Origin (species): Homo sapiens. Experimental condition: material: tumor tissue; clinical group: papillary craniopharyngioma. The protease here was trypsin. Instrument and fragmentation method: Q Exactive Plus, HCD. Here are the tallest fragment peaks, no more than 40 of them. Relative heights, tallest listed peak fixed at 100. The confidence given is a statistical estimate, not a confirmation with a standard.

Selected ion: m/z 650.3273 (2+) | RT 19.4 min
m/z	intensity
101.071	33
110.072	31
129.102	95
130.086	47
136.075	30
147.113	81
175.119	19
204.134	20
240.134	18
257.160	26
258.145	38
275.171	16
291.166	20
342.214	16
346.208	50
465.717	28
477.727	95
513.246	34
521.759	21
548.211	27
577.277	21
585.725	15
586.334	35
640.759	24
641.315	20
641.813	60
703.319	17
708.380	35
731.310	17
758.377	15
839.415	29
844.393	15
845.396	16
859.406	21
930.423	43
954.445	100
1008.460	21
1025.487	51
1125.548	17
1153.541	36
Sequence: HRTEALMDAQK (0.99)
Calculated mass: 1298.6401 Da | Explained intensity: 68% | Protein's organism: Homo sapiens | Neutral mass: 1298.640 Da
Assignments:
immonium Q 101.071
immonium H 110.072
y1-H2O 129.102
y1-NH3 130.086
y1 147.113
y2-H2O 257.160
y2-NH3 258.145
y2 275.171
y3 346.208
b8²⁺ 477.727
b9²⁺ 513.246
b10²⁺ 577.277
precursor-NH3²⁺ 641.813
b6 708.380
b7 839.415
b8 954.445
b9-NH3 1008.460
b9 1025.487
a10 1125.548
b10 1153.541